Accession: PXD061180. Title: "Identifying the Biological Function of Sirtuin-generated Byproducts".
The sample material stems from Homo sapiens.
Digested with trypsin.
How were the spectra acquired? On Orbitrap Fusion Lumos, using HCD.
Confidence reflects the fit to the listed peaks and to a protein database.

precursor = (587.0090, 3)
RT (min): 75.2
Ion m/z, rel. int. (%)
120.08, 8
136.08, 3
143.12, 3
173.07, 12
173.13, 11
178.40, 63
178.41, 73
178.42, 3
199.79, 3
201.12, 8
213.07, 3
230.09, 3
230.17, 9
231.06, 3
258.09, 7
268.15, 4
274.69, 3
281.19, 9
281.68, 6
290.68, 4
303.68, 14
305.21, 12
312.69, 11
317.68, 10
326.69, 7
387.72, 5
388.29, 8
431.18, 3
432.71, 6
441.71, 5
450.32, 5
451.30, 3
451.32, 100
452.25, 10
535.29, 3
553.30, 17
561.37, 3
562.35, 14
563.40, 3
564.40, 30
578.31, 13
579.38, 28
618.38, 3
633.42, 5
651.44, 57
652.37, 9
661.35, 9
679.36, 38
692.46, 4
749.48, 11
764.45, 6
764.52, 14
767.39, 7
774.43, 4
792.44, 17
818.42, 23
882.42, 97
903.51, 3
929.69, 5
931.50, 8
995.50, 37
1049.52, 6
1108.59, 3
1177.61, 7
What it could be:
  [TMTpro]-M[Oxidation]TVDDLLSLK[TMTpro]: 99%
Modifications: a TMTpro tag on the N-terminus, oxidation on M1 and a TMTpro tag on K10; Formula: C65[13C]14H137N13[15N]4O24S; Mass error: -2.4 ppm; Explained intensity: 51%; Cleavages seen: 9 of 9; Protein: Liprin-beta-1 (PPFIBP1, Q86W92); Protein positions: 753-762; Taxon: Homo sapiens; Specificity: one end was not made by the enzyme; Order taken from the database: none
Peaks accounted for: [(173.13, "int. TV-CO"), (201.12, "int. TV"), (231.06, "int. DD"), (305.21, "intact tag"), (431.18, "int. TVDD"), (451.32, "y1"), (452.25, "b1"), (535.29, "b2-H2O"), (553.30, "b2"), (564.40, "y2"), (633.42, "y3-H2O"), (651.44, "y3"), (652.37, "b3"), (764.52, "y4"), (767.39, "b4"), (818.42, "b5-CH4SO"), (882.42, "b5"), (931.50, "b6-CH4SO"), (995.50, "b6"), (1108.59, "b7"), (1177.61, "b8-H2O")]